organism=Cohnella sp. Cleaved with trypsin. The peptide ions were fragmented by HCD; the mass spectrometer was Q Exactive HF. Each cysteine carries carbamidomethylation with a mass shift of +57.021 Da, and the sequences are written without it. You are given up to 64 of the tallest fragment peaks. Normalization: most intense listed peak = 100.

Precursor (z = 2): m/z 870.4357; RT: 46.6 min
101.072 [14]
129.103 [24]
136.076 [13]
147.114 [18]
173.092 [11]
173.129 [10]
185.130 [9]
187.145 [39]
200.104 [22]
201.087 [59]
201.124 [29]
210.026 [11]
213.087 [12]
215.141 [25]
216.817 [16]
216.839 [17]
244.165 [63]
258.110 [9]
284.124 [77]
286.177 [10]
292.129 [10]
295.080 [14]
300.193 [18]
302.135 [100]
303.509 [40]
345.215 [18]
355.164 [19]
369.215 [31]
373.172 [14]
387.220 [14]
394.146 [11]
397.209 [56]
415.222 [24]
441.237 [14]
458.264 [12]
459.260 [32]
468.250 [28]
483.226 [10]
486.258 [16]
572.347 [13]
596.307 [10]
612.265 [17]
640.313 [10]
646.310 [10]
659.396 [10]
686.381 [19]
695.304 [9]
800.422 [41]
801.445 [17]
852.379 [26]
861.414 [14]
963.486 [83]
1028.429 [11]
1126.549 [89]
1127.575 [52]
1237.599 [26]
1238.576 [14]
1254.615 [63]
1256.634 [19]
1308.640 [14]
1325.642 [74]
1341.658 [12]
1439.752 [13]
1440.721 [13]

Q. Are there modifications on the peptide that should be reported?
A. Negative.

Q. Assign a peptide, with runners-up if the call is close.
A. AETIAQYYNNINTPK
Assignment confidence: 99%

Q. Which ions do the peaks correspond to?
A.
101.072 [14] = imm Q
129.103 [24] = y1-H2O
136.076 [13] = imm Y
147.114 [18] = y1
173.092 [11] = a2
173.129 [10] = none
185.130 [9] = IA internal
187.145 [39] = TI-CO internal
200.104 [22] = AQ internal
201.087 [59] = b2
201.124 [29] = none
210.026 [11] = none
213.087 [12] = none
215.141 [25] = TI internal
216.817 [16] = none
216.839 [17] = none
244.165 [63] = y2
258.110 [9] = none
284.124 [77] = b3-H2O
286.177 [10] = TIA internal
292.129 [10] = QY internal
295.080 [14] = none
300.193 [18] = none
302.135 [100] = b3
303.509 [40] = none
345.215 [18] = y3
355.164 [19] = none
369.215 [31] = none
373.172 [14] = none
387.220 [14] = none
394.146 [11] = none
397.209 [56] = b4-H2O
415.222 [24] = b4
441.237 [14] = none
458.264 [12] = a5
459.260 [32] = y4
468.250 [28] = b5-H2O
483.226 [10] = none
486.258 [16] = b5
572.347 [13] = y5
596.307 [10] = b6-H2O
612.265 [17] = none
640.313 [10] = none
646.310 [10] = none
659.396 [10] = none
686.381 [19] = y6
695.304 [9] = none
800.422 [41] = y7
801.445 [17] = none
852.379 [26] = none
861.414 [14] = precursor-H2O^2
963.486 [83] = y8
1028.429 [11] = none
1126.549 [89] = y9
1127.575 [52] = none
1237.599 [26] = y10-NH3
1238.576 [14] = none
1254.615 [63] = y10
1256.634 [19] = none
1308.640 [14] = y11-NH3
1325.642 [74] = y11
1341.658 [12] = none
1439.752 [13] = none
1440.721 [13] = none